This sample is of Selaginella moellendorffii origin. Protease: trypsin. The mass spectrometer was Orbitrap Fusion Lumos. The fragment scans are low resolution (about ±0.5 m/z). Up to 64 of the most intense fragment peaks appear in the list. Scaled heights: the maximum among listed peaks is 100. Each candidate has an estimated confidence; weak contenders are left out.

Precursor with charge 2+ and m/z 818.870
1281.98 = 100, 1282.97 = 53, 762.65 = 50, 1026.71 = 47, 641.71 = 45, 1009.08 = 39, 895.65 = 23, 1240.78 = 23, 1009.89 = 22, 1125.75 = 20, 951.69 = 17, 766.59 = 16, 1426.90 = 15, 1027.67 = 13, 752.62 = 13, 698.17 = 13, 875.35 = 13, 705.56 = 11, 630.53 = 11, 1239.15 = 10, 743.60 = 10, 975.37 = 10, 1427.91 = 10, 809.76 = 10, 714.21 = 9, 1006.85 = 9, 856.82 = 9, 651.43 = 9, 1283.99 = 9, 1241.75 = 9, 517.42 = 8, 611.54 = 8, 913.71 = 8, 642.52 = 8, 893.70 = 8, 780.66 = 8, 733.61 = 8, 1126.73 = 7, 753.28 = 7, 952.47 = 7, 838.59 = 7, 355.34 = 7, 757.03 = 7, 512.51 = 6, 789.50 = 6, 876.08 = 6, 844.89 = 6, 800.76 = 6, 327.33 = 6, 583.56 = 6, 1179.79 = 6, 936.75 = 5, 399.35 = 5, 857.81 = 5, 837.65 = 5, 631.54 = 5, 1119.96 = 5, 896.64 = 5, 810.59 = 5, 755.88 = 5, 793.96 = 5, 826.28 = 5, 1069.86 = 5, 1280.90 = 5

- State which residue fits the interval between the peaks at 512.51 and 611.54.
  Subtraction gives 99.03, which matches the residue mass of valine (V) (99.07).

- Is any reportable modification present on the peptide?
  None.

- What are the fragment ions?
    512.51 b4
  583.56 a5
  611.54 b5
  651.43 y5
  714.21 y11^2+
  762.65 y12^2+
  766.59 y6
  895.65 y7
  896.64 y7 isotope
  1026.71 y8
  1027.67 y8 isotope
  1125.75 y9
  1126.73 y9 isotope
  1240.78 y10
  1241.75 y10 isotope
  1426.90 y11
  1427.91 y11 isotope

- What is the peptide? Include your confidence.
  LPWDVMEDEEAFR, 99%

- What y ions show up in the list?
  y5, y6, y7, y8, y9, y10, y11 and y12.

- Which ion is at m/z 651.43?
  The peak at m/z 651.43 comes from y5, that is, the last 5 residues (EEAFR), charge 1+.

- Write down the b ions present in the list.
  b4 and b5.